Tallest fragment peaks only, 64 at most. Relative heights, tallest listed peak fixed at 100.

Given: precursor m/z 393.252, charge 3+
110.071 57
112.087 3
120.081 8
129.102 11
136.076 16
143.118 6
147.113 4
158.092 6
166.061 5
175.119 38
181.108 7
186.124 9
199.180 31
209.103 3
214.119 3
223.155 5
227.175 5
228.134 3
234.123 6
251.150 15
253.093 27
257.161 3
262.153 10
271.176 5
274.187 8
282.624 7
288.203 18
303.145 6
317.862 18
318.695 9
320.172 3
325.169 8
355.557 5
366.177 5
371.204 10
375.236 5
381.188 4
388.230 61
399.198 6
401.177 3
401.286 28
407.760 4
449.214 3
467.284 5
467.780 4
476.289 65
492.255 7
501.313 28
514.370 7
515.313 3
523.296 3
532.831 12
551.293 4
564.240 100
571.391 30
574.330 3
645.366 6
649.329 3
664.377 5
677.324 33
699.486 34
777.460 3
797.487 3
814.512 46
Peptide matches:
  LLHDKGLLLR, probability 0.99
Modifications: none
Formula: C54H96N16O13
Bonds covered: 9 of 9
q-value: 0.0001
From protein: NAD-dependent protein deacetylase sirtuin-3, mitochondrial (SIRT3, Q9NTG7)
Residues: 215-224
Neutral mass: 1176.734 Da
Stretches of unproven order: none
Matched peaks: y1 +R = 175.119; y2 +L = 288.203; y3 +L = 401.286; y4 +L = 514.370; y5 +G = 571.391; y6 +K = 699.486; y7 +D = 814.512; y7++ = 407.760; y8++ +H = 476.289; y8+++ = 317.862; y9++ +L = 532.831; y9+++ = 355.557; b2 +LL = 227.175; b6 = 664.377; b7 +L = 777.460; y1-NH3 = 158.092; y2-NH3 = 271.176; y7-NH3 = 797.487; y8-H2O++ = 467.284; y8-NH3++ = 467.780; a2 = 199.180; internal KG = 186.124; internal LH-CO = 223.155; internal LH = 251.150; internal HD = 253.093; internal LHD = 366.177; internal HDK = 381.188; H immonium = 110.071; R-NH3 immonium = 112.087

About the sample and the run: The sample was taken from Homo sapiens. Experimental condition: material: right atrium biopsy; clinical group: mitral valve regurgitation; fraction: 5. Digest: trypsin. Instrument: Q Exactive, HCD.